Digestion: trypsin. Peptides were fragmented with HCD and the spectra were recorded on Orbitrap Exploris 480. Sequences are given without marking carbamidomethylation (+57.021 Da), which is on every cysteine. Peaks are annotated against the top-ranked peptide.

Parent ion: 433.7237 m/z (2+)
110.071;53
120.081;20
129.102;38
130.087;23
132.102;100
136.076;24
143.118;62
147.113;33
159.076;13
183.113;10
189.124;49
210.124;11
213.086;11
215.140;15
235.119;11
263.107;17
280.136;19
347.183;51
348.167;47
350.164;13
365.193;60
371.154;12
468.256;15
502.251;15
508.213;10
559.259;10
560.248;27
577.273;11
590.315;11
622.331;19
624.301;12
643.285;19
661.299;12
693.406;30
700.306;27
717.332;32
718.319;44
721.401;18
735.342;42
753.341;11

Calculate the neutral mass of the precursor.
865.433 Da [(m/z − 1.00728) × 2].

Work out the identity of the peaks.
m/z 110.071: Imm-H
m/z 132.102: y(1)
m/z 159.076: int(TG)
m/z 189.124: y(2)
m/z 210.124: b(2)-H2O
m/z 213.086: int(PD)
m/z 235.119: int(HP)
m/z 280.136: b(5)-H2O²⁺
m/z 347.183: b(3)-H2O
m/z 348.167: b(3)-NH3
m/z 365.193: b(3)
m/z 371.154: int(PDTG)
m/z 502.251: y(5)
m/z 559.259: b(5)-H2O
m/z 560.248: b(5)-NH3
m/z 577.273: b(5)
m/z 661.299: b(6)-NH3
m/z 717.332: b(7)-H2O
m/z 718.319: b(7)-NH3
m/z 735.342: b(7)

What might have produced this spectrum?
QVHPDTGI (confidence 98%)

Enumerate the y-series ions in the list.
y1, y2 and y5.

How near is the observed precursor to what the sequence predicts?
Against the calculated m/z of 433.7220, the error is +4.0 ppm.

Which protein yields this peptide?
Histone H2B 3 (hist2h2l, Q6PC60), residues 48 to 55 (not unique: other genes encoding it, 17).